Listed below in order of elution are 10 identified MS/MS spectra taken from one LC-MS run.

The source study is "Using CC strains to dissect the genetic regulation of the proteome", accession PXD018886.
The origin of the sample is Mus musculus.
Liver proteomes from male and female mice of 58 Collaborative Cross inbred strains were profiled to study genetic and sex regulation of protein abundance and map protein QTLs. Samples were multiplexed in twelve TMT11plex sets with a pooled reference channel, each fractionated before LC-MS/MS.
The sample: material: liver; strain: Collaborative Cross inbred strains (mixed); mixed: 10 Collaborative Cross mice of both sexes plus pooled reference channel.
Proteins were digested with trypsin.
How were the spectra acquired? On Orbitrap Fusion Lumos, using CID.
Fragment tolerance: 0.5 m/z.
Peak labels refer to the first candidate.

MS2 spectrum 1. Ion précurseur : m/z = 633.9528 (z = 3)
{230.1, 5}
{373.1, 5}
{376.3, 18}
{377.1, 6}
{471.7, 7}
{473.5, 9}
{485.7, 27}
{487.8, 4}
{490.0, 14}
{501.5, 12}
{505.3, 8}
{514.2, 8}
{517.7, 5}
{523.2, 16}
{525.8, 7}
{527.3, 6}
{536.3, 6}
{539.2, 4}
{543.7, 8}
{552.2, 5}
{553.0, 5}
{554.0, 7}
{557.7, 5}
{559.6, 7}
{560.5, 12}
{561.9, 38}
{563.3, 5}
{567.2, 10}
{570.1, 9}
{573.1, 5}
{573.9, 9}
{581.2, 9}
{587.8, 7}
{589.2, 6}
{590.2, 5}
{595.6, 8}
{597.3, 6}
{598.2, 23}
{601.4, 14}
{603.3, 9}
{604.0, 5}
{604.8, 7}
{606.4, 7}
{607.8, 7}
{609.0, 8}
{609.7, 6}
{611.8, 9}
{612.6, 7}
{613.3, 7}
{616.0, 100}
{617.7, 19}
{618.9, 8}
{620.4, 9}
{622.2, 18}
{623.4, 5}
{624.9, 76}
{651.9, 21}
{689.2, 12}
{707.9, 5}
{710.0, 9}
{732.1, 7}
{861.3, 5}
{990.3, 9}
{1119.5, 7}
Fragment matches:
376.3: y1 +K[TMT6plex]
523.2: y2 +M[Oxidation]
603.3: b3 +[TMT6plex]-EED
732.1: b4 +E
861.3: b5 +E
990.3: b6 +E
1119.5: b7 +E
560.5: b7++
624.9: b8++ +E
689.2: b9++ +E
505.3: y2-H2O
616.0: b8-H2O++
377.1: y1 isotope
Sequence: [TMT6plex]-EEDEEEEEEM[Oxidation]K[TMT6plex]
Confidence in the match: 90%
Modified residues: a TMT 6/10/11-plex tag on the N-terminus, oxidation on M10 and a TMT 6/10/11-plex tag on K11

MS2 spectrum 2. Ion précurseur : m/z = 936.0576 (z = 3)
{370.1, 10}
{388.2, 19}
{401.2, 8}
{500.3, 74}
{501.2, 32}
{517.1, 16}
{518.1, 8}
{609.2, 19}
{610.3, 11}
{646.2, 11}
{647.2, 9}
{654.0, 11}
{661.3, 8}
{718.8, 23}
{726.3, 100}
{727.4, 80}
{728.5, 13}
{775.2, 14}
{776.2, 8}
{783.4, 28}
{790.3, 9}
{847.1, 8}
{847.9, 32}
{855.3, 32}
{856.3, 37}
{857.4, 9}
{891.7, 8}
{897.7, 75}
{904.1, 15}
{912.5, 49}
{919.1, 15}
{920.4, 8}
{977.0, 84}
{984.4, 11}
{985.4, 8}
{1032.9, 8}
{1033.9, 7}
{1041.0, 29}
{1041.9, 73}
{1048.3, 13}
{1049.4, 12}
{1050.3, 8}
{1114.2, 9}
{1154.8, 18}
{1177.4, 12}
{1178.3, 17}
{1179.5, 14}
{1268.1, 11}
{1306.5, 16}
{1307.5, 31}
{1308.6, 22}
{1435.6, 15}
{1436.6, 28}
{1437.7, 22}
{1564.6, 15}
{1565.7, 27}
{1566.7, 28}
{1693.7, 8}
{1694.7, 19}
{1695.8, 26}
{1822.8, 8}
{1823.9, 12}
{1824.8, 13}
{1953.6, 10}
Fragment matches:
500.3: y4
726.3: y6 +PE
855.3: y7 +E
984.4: y8 +E
661.3: b4
790.3: b5 +E
1048.3: b7 +EE
1177.4: b8 +E
1306.5: b9 +E
654.0: b9++
1435.6: b10 +E
718.8: b10++
1564.6: b11 +E
1693.7: b12 +E
847.1: b12++
1822.8: b13 +E
1041.0: b15++ +EE
501.2: y4 isotope
985.4: y8 isotope
Sequence: [TMT6plex]-AC[Carbamidomethyl]AEEEEEEEEEEEEPEPERV
Confidence in the match: 99%
Modified residues: a TMT 6/10/11-plex tag on the N-terminus and carbamidomethylation on C2 | From protein: Methyl-CpG-binding domain protein 3 (Mbd3, Q9Z2D8) | Residues: 265-285

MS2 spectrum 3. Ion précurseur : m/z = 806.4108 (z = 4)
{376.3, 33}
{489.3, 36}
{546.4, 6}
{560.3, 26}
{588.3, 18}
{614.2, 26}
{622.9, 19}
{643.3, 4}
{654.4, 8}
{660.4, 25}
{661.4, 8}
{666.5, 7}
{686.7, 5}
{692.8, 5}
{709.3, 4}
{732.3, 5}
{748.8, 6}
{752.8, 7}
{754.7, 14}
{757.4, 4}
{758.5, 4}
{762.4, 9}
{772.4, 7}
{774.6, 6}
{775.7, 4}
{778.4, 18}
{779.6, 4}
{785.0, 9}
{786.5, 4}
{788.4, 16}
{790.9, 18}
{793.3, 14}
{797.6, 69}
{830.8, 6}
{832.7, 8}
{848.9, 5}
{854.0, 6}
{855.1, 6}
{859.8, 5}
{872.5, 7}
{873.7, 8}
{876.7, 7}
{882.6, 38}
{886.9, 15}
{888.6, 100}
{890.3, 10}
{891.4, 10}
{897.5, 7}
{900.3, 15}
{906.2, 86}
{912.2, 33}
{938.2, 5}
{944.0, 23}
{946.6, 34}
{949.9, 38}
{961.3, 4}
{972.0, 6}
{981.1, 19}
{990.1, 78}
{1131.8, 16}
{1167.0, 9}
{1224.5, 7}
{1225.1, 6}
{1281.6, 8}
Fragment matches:
376.3: y1 +K[TMT6plex]
489.3: y2 +L
560.3: y3 +A
890.3: y6 +DNT
622.9: y9++ +PWA
666.5: y10++ +S
946.6: b12++
990.1: b13++ +S
1131.8: b15++ +PW
1167.0: b16++ +A
1281.6: b18++ +DN
757.4: y5-H2O
872.5: y6-H2O
981.1: b13-H2O++
Sequence: [TMT6plex]-K[TMT6plex]LEENDDDSC[Carbamidomethyl]LNSPWADNTALK[TMT6plex]
Confidence in the match: 99%
Modified residues: a TMT 6/10/11-plex tag on the N-terminus, a TMT 6/10/11-plex tag on K1, carbamidomethylation on C10 and a TMT 6/10/11-plex tag on K22 | From protein: Cilia- and flagella-associated protein 298 (Cfap298, Q8BL95) | Residues: 255-276

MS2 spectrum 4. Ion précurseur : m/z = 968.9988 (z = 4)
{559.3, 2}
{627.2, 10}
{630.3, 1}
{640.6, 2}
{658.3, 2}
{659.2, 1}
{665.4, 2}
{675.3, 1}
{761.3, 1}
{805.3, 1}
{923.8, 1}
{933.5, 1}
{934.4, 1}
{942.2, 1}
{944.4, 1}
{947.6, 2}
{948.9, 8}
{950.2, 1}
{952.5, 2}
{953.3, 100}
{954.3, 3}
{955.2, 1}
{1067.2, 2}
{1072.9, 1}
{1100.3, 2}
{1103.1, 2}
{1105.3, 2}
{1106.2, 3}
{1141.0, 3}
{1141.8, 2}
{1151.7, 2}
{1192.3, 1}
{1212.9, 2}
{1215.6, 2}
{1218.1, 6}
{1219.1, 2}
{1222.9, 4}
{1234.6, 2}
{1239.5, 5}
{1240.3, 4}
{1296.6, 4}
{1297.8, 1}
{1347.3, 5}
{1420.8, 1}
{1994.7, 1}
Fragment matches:
627.2: y12+++
1141.0: y16++
1222.9: y17++ +Y
1296.6: y18++ +F
658.3: b5
659.2: b5 isotope
Sequence: [TMT6plex]-AGSNVM[Oxidation]QTFTFYASEDK[TMT6plex]LENRGNYVAEK[TMT6plex]
Confidence in the match: 99%
Modified residues: a TMT 6/10/11-plex tag on the N-terminus, oxidation on M6, a TMT 6/10/11-plex tag on K17 and a TMT 6/10/11-plex tag on K28

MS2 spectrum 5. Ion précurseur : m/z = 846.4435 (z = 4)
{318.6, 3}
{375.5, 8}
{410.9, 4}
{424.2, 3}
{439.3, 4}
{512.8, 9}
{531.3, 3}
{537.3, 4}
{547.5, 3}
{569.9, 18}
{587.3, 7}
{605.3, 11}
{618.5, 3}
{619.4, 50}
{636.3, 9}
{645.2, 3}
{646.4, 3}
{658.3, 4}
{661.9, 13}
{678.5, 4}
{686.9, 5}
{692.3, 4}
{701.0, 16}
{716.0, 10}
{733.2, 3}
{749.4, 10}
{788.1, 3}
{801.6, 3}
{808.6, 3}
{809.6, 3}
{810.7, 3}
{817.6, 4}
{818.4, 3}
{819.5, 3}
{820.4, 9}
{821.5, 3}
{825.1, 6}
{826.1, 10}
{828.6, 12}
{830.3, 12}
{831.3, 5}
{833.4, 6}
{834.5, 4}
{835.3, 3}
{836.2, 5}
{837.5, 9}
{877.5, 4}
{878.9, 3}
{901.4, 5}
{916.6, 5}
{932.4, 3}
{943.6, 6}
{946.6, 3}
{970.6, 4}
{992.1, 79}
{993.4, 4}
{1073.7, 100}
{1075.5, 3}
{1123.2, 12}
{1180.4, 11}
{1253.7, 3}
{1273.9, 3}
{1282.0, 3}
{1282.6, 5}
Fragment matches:
992.1: y14++
661.9: y14+++
1073.7: y15++ +Y
716.0: y15+++
1123.2: y16++ +V
1180.4: y17++ +N
1253.7: y18++ +M[Oxidation]
1282.0: y19++ +G
424.2: b2 +[TMT6plex]-GH
537.3: b3 +I
636.3: b4 +V
375.5: b5++ +L
820.4: b6 +A
877.5: b7 +G
512.8: b8++ +M[Oxidation]
569.9: b9++ +N
619.4: b10++ +V
701.0: b11++ +Y
749.4: b5 or b12++
830.3: y18-H2O+++ or y18-NH3+++
821.5: b6 isotope
Sequence: [TMT6plex]-GHIVLAGM[Oxidation]NVYPSEFENIK[TMT6plex]EEYNVR
Confidence in the match: 99%
Modified residues: a TMT 6/10/11-plex tag on the N-terminus, oxidation on M8 and a TMT 6/10/11-plex tag on K19 | From protein: Protein disulfide-isomerase A5 (Pdia5, Q921X9) | Residues: 199-223

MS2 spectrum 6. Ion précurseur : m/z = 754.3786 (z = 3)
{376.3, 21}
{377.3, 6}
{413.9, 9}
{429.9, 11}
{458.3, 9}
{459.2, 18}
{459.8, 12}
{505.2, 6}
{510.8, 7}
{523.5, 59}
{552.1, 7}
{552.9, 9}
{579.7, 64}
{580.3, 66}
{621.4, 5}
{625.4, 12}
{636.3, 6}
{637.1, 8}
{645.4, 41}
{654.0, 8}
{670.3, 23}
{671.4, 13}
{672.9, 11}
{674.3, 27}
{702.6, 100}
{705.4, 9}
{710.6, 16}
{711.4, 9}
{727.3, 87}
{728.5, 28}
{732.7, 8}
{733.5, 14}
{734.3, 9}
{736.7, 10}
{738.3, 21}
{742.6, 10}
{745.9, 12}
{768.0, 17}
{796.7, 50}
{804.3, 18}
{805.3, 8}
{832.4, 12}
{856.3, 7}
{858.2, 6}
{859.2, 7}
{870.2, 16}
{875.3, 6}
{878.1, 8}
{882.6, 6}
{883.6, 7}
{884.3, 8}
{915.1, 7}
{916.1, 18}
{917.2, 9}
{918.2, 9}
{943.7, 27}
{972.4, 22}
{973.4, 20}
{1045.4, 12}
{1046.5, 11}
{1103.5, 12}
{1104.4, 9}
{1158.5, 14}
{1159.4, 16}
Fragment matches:
376.3: y1 +K[TMT6plex]
670.3: y3 +FM[Oxidation]
727.3: y4 +G
858.2: y5 +M
429.9: y5++
458.3: y6++ +G
972.4: y7 +G
1103.5: y8 +M
552.1: y8++
672.9: y10++ +QI
804.3: b5
1045.4: b7 +IQ
1158.5: b8 +I
580.3: b8++
645.4: b9++ +M
674.3: b10++ +G
702.6: b11++ +G
768.0: b12++ +M
796.7: b13++ +G
505.2: y2-H2O
636.3: b9-H2O++
523.5: b7++ or y2
377.3: y1 isotope
671.4: y3 isotope
728.5: y4 isotope
805.3: b5 isotope
1104.4: y8 isotope
Sequence: [TMT6plex]-VADEC[Carbamidomethyl]IQIMGGMGFM[Oxidation]K[TMT6plex]
Confidence in the match: 99%
Modified residues: a TMT 6/10/11-plex tag on the N-terminus, carbamidomethylation on C5, oxidation on M15 and a TMT 6/10/11-plex tag on K16 | From protein: Very long-chain specific acyl-CoA dehydrogenase, mitochondrial (Acadvl, P50544) | Residues: 430-445

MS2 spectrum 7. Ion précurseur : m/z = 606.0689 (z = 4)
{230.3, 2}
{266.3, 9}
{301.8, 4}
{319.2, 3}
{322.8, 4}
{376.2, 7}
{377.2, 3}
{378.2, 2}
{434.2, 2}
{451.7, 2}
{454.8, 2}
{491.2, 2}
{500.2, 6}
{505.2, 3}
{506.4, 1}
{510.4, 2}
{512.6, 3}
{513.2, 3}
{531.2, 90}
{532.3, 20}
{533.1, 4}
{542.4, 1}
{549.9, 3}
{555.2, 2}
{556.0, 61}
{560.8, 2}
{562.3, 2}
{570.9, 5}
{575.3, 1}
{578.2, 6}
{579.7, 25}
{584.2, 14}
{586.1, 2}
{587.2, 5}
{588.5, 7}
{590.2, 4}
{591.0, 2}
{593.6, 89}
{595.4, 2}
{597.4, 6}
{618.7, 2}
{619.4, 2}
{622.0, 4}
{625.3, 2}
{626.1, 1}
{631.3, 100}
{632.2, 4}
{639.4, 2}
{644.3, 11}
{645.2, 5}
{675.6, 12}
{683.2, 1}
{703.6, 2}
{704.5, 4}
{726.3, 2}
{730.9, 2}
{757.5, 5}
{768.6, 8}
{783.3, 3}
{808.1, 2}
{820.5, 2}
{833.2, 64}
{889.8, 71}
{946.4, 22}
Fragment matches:
319.2: y3 +SGR
434.2: y4 +D
531.2: y5 +P
266.3: y5++
644.3: y6 +L
757.5: y7 +L
675.6: b10++
768.6: b12++ +GE
833.2: b13++ +E
556.0: b13+++
889.8: b14++ +L
946.4: b15++ +L
631.3: b15+++
584.2: y11-H2O++
593.6: y11++ or b14+++
532.3: y5 isotope
645.2: y6 isotope
Sequence: [TMT6plex]-LGHSHAFWALGEELLPDSGR
Confidence in the match: 99%
Modified residues: a TMT 6/10/11-plex tag on the N-terminus | From protein: Interferon regulatory factor 3 (Irf3, P70671) | Residues: 279-298

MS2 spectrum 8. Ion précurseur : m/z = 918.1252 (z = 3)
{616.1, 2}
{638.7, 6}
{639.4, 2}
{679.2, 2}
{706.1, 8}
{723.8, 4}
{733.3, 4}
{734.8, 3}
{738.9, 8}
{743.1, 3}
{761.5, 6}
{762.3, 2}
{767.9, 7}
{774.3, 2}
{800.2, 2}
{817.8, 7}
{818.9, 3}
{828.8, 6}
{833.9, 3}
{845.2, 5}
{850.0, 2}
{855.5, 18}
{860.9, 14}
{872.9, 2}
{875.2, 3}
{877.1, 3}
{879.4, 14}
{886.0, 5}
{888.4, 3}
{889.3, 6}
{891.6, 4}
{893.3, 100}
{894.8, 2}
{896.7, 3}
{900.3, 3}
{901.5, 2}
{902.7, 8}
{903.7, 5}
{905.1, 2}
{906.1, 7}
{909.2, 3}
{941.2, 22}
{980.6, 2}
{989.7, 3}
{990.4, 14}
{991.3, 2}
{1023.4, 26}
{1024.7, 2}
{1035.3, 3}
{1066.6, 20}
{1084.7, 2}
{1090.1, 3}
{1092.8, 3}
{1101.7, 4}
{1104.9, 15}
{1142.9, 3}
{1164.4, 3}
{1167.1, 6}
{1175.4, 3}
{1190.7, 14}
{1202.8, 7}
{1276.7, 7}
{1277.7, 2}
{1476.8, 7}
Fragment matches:
1476.8: y14
738.9: y14++
990.4: y19++
902.7: b7
1276.7: b10 +C[Carbamidomethyl]LT
1101.7: b19++
1167.1: b20++ +M
1202.8: b21++ +A
903.7: b7 isotope
1277.7: b10 isotope
Sequence: [TMT6plex]-GFQVLAGC[Carbamidomethyl]LTPSGAEDLQQMASSR
Confidence in the match: 90%
Modified residues: a TMT 6/10/11-plex tag on the N-terminus and carbamidomethylation on C8 | From protein: Retinol dehydrogenase 5 (Rdh5, O55240) | Residues: 52-75

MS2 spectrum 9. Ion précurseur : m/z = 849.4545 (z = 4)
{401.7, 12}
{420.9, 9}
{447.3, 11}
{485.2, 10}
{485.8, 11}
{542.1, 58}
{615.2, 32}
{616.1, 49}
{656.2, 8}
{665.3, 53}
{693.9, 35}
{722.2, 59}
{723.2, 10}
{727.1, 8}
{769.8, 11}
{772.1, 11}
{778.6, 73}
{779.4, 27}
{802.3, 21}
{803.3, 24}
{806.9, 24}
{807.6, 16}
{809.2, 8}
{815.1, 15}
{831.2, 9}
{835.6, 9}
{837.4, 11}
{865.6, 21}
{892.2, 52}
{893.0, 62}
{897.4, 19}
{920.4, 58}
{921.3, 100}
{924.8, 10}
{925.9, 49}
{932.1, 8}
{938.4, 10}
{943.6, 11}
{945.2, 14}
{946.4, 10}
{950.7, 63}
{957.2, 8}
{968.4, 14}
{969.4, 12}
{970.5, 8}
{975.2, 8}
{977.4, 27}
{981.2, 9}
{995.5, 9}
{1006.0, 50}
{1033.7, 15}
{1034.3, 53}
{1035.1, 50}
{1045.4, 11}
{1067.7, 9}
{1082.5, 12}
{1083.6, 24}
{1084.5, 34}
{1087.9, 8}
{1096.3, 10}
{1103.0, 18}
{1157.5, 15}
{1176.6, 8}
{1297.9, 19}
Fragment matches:
802.3: y8
401.7: y8++
1045.4: y10 +NE
892.2: y17++
920.4: y18++ +G
977.4: y19++ +I
1034.3: y21++ +GG
1083.6: y22++ +V
1157.5: y23++ +F
1082.5: b9
Sequence: [TMT6plex]-IQAAGGIELFVGGIGPDGHIAFNEPGSSLVSR
Confidence in the match: 90%
Modified residues: a TMT 6/10/11-plex tag on the N-terminus | From protein: Glucosamine-6-phosphate deaminase 1 (Gnpda1, O88958) | Residues: 125-156

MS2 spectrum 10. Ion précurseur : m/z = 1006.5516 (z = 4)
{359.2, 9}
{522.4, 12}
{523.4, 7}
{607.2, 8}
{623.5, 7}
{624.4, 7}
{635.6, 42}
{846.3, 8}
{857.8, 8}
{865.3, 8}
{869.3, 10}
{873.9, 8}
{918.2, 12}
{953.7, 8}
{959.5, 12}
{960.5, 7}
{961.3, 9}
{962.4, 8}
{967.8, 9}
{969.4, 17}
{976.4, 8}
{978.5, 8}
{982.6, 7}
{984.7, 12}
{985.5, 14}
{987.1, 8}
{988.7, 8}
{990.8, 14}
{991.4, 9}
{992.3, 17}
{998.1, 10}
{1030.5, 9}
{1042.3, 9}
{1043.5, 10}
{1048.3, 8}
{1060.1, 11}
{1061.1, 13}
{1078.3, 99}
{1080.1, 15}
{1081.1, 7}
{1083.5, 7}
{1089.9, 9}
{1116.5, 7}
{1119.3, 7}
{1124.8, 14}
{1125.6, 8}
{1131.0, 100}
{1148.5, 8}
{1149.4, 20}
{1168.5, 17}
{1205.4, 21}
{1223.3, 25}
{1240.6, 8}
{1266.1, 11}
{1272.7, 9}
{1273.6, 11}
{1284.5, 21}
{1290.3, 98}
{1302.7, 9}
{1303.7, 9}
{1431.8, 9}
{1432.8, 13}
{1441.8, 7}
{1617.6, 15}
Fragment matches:
623.5: y9++
1431.8: y11 +GE
865.3: y14++ +LAL
1302.7: y20++
918.2: y21+++ +F
961.3: y22+++ +E
1168.5: y29+++
359.2: b1 +[TMT6plex]-E
522.4: b2 +Y
635.6: b3 +L
959.5: b7
1272.7: b10 +LAE
969.4: b13++ +FC[Carbamidomethyl]K[TMT6plex]
1048.3: b15++ +AS
1083.5: b16++ +A
1148.5: b17++ +E
1240.6: b19++ +LA
960.5: b7 isotope
Sequence: [TMT6plex]-EYLPIGGLAEFC[Carbamidomethyl]K[TMT6plex]ASAELALGENNEVLK[TMT6plex]SGR
Confidence in the match: 98%
Modified residues: a TMT 6/10/11-plex tag on the N-terminus, carbamidomethylation on C12, a TMT 6/10/11-plex tag on K13 and a TMT 6/10/11-plex tag on K28 | From protein: Aspartate aminotransferase, mitochondrial (Got2, P05202) | Residues: 95-125